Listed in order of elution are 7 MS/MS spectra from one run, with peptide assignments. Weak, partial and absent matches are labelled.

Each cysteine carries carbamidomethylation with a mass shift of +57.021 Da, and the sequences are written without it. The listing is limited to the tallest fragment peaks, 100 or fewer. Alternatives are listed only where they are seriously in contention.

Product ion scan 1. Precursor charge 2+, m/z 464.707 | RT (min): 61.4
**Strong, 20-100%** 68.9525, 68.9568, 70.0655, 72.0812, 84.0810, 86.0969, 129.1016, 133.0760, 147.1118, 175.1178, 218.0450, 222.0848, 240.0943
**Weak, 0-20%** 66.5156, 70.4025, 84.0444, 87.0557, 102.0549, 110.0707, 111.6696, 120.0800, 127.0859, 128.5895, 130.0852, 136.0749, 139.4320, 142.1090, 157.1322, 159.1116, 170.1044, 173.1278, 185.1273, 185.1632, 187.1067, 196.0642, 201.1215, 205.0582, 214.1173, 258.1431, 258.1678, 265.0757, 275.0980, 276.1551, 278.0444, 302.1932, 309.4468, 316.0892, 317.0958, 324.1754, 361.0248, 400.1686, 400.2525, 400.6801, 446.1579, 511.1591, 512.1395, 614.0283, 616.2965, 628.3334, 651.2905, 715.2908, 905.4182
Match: VNYM(+15.99)EEK, 35%
Matched peaks:
imm(V): 72.0812
imm(E-H2O): 84.0444
imm(K-NH3): 84.0810
imm(N): 87.0557
imm(E): 102.0549
y1-H2O: 129.1016
y1-NH3: 130.0852
imm(Y): 136.0749
y1: 147.1118
b2: 214.1173
y2-H2O: 258.1431
y2: 276.1551
y5: 715.2908

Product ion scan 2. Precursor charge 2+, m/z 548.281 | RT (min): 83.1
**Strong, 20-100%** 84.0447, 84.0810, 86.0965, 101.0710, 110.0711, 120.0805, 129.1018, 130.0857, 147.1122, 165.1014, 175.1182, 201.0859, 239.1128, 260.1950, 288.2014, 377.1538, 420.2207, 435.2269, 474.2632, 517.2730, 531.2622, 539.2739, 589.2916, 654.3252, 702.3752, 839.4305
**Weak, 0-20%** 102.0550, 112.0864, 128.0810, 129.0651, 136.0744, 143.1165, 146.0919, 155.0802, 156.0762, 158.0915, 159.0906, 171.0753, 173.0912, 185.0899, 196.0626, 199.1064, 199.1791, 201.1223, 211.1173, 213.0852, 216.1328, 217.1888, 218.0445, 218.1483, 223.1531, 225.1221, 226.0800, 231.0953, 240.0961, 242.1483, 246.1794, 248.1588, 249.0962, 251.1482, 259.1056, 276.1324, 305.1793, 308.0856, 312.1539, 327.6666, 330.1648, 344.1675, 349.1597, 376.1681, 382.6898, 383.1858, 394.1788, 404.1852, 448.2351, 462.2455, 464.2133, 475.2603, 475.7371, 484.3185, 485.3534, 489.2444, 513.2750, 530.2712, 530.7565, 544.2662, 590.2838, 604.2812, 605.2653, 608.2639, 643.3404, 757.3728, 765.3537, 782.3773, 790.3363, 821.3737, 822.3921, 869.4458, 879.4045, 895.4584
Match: QQHLDGELR, 98%
PTMs: none
Theoretical neutral mass: 1094.5469 Da
Matched intensity: 41%
Matched peaks:
imm(E-H2O): 84.0447
imm(L/I): 86.0965
a1: 101.0710
imm(E): 102.0550
imm(H): 110.0711
imm(R-NH3): 112.0864
y1-NH3: 158.0915
y1: 175.1182
b2-H2O: 239.1128
b2-NH3: 240.0961
y2: 288.2014
b3-H2O: 376.1681
b3-NH3: 377.1538
b3: 394.1788
y7++: 420.2207
y4: 474.2632
y8-NH3++: 475.7371
prec-H2O++: 539.2739
y5: 589.2916
b5-H2O: 604.2812
b5-NH3: 605.2653
y6: 702.3752
b7-H2O: 790.3363
y7: 839.4305

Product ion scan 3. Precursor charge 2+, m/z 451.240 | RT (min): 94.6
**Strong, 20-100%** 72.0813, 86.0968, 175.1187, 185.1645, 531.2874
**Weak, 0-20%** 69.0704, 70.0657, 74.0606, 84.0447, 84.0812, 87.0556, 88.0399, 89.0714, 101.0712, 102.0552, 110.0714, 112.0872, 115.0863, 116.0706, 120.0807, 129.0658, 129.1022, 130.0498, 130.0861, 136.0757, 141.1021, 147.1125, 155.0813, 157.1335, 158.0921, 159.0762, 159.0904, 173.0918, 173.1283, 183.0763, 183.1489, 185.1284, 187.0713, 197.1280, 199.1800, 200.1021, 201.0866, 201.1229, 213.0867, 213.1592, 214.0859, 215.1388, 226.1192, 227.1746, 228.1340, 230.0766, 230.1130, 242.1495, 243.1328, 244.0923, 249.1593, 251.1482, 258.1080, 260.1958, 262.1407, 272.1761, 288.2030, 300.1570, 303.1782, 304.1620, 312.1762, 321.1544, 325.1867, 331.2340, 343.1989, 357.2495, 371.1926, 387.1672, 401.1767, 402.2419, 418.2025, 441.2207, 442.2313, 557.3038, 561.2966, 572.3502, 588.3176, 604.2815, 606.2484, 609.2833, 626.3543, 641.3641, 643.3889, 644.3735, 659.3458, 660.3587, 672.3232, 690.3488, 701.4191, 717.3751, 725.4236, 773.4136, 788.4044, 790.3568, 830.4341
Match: AGEILNER, 98%
PTMs: none
Theoretical neutral mass: 900.4665 Da
Matched intensity: 43%
Matched peaks:
imm(E-H2O): 84.0447
imm(L/I): 86.0968
imm(N): 87.0556
a2: 101.0712
imm(E): 102.0552
imm(R-NH3): 112.0872
b2: 129.0658
y1-NH3: 158.0921
y1: 175.1187
a3: 230.1130
b3: 258.1080
internal GEI: 300.1570
y2: 304.1620
a4: 343.1989
b4: 371.1926
y3-NH3: 401.1767
y3: 418.2025
prec-H2O++: 442.2313
y4: 531.2874
y5: 644.3735
y6: 773.4136
y7: 830.4341

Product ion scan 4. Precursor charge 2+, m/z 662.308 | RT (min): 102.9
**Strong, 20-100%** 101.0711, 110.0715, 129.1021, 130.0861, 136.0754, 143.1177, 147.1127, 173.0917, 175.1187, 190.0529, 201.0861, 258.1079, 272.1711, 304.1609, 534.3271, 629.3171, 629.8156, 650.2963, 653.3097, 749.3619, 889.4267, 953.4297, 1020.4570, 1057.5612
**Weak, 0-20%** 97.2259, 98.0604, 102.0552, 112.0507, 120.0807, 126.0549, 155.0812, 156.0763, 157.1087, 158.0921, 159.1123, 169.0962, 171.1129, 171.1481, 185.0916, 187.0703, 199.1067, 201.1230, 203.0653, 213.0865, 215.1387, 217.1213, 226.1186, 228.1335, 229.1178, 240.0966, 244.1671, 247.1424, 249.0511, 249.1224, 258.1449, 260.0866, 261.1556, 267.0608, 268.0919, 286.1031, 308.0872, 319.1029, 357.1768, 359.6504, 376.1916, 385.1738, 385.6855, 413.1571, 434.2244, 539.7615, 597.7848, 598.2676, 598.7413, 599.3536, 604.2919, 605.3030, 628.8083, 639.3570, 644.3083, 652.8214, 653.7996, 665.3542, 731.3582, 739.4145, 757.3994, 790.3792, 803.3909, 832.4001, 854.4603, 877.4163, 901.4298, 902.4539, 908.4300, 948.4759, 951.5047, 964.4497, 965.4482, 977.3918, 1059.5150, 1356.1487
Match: AEGLGM(+15.99)VSEEGTK, 90%
PTMs: oxidation on M6
Theoretical neutral mass: 1322.6024 Da
Matched intensity: 27%
Matched peaks:
imm(E): 102.0552
y1-H2O: 129.1021
y1-NH3: 130.0861
y1: 147.1127
a2: 173.0917
b2: 201.0861
b3-H2O: 240.0966
b3: 258.1079
y4: 434.2244
y6: 650.2963
prec-H2O++: 653.3097
prec-NH3++: 653.7996
y7-H2O: 731.3582
y7: 749.3619
y8-CH4SO: 832.4001
y9-CH4SO: 889.4267
y9: 953.4297

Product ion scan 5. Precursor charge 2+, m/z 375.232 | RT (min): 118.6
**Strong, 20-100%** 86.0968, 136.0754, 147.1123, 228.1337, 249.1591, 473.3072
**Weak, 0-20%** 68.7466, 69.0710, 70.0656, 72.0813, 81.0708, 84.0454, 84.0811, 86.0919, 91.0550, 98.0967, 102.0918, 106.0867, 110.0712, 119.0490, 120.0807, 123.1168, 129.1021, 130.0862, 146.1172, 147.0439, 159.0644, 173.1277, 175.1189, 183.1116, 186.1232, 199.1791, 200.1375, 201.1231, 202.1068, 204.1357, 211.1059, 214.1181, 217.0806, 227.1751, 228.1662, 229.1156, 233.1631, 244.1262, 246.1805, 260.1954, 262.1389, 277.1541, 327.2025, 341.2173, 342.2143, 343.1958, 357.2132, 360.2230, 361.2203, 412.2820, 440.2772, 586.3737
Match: no confident match

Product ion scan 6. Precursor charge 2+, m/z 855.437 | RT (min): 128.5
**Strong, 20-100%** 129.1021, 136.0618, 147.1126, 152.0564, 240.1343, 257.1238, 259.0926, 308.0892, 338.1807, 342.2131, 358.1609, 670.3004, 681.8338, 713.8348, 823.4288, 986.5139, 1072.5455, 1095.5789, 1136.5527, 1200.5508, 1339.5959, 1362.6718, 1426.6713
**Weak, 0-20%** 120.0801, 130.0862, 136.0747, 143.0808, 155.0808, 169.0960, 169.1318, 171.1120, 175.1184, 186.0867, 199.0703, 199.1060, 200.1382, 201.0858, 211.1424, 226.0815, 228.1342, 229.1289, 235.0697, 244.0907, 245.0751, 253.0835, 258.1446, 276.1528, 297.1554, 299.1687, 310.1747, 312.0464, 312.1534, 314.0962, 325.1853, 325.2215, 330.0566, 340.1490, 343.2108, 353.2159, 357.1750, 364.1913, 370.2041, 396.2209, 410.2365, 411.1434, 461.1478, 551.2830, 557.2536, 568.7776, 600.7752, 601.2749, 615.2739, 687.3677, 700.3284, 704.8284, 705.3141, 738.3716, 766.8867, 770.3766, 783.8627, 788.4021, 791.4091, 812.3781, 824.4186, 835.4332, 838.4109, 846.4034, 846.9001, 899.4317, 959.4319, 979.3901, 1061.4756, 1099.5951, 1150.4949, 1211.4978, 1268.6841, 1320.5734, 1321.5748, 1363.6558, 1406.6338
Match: IGIPESVRQDTGM(+15.99)YK, 60%
Matched peaks:
y1-H2O: 129.1021
y1-NH3: 130.0862
imm(Y): 136.0747
y1: 147.1126
b2: 171.1120
y2: 310.1747
y5-CH4SO: 551.2830
y5: 615.2739
y12-CH4SO++: 681.8338
y12-H2O++: 704.8284
y12-NH3++: 705.3141
y12++: 713.8348
y13++: 770.3766
prec-CH4SO++: 823.4288
prec-NH3++: 846.9001
b10: 1095.5789
y10: 1200.5508
y12-CH4SO: 1362.6718
y12: 1426.6713

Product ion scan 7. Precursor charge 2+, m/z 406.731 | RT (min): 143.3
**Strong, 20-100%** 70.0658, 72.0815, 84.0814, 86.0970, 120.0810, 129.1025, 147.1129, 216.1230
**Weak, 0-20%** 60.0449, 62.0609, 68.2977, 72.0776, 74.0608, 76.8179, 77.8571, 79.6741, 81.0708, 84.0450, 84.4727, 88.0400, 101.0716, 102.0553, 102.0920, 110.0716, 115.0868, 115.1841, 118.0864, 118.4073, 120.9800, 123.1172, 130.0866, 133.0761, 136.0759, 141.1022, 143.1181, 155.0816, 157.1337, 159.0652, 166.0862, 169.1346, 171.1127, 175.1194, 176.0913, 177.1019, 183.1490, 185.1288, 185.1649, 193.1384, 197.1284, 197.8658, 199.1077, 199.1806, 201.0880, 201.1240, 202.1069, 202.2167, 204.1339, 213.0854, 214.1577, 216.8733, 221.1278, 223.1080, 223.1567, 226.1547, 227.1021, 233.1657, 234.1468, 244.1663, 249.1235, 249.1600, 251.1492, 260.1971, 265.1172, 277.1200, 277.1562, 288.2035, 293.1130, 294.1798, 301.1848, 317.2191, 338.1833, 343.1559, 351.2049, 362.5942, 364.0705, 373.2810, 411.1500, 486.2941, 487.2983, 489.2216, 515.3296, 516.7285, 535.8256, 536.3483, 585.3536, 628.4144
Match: no peptide assigned

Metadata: organism=Danio rerio. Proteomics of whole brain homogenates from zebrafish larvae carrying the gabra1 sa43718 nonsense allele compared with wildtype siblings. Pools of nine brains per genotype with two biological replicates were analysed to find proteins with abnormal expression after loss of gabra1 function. Conditions of this sample: material: whole brain homogenate. Peptides were generated by digestion with trypsin. MS/MS acquired on Q Exactive.